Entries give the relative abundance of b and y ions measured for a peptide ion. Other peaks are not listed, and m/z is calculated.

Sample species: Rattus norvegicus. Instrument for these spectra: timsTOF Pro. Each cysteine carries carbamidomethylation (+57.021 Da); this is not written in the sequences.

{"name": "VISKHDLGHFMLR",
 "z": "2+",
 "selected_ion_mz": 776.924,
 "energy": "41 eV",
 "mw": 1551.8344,
 "mz": [300.1918,419.2435,428.2867,565.3456,566.3119,680.3726,703.3708,760.3923,793.4567,850.4781,873.4764,988.5033,1125.5623,1265.6460,1340.6892],
 "intensity": [80,47,39,29,56,100,76,93,9,37,69,100,61,35,10],
 "label": ["b3","y3","b4","b5","y4","b6","y5","y6","b7","b8","y7","y8","y9","b11","y11"]}

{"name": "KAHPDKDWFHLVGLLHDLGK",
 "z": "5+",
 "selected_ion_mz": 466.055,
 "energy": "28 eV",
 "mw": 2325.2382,
 "mz": [285.1557,317.2183,432.2453,532.8268,569.3042,601.3562,631.8069,682.3882,688.3489,766.3939,792.3999,852.4938,951.5622,1125.5476],
 "intensity": [44,47,40,100,18,61,8,50,15,52,39,81,6,7],
 "label": ["y5^2+","y3","y4","y10^2+","y5","y11^2+","b10^2+","y6","b11^2+","b13^2+","b7","y8","y9","b9"]}

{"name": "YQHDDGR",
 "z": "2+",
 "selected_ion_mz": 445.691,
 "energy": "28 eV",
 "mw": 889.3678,
 "mz": [232.1404,347.1674,429.1881,462.1943,599.2532,659.2420,727.3118],
 "intensity": [45,37,20,46,100,16,32],
 "label": ["y2","y3","b3","y4","y5","b5","y6"]}

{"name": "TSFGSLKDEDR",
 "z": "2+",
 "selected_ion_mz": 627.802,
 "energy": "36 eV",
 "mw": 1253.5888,
 "mz": [290.1459,393.1768,419.1885,480.2089,534.2155,662.3104,775.3945,836.4149,862.4265,919.4479,1066.5164,1080.4844,1153.5483],
 "intensity": [75,78,82,44,72,67,91,26,100,92,34,33,9],
 "label": ["y2","b4","y3","b5","y4","y5","y6","b8","y7","y8","y9","b10","y10"]}